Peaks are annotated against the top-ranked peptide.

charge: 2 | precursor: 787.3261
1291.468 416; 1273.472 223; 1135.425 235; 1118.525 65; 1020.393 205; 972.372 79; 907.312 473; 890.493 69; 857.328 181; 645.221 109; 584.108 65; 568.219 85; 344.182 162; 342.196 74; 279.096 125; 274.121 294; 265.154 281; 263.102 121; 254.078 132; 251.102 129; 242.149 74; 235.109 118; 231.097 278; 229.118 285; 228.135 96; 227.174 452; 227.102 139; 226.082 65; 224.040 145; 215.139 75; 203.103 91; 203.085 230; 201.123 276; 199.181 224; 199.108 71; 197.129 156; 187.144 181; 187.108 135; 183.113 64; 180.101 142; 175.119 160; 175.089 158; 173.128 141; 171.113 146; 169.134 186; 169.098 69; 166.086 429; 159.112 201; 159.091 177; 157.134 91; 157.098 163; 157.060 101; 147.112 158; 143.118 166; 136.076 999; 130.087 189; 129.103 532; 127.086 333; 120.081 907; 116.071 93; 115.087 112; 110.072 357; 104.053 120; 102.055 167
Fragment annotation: 136.08: immonium Y | 120.08: immonium F | 907.31: b8 | 166.09: y1 | 1291.47: b12-H2O | 110.07: immonium H | 265.15: y2 | 1135.43: b10 | 1020.39: b9 | 251.10: a2 | 279.10: b2 | 645.22: b6 | 568.22: b10 2+
ID: YDGGHDFDLDSSVF
Conf.: firm
Runners-up: n/a
Modified residues: none
Molecular formula: C70H92N16O26
Theoretical neutral mass: 1572.6369 Da
Precursor mass error: +0.5 ppm
Explained intensity: 37%
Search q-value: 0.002
Protein's organism: Bacillus subtilis
Measured neutral mass: 1572.638 Da
Specificity: one end was not made by the enzyme
Order taken from the database: Y1-D2, G3-D6, F7-D8

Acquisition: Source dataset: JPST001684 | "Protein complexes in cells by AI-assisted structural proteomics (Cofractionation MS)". Sample organism: Bacillus subtilis subsp. subtilis str. 168. The sample: strain: 168. Digestion: trypsin. Instrument for these spectra: Q Exactive.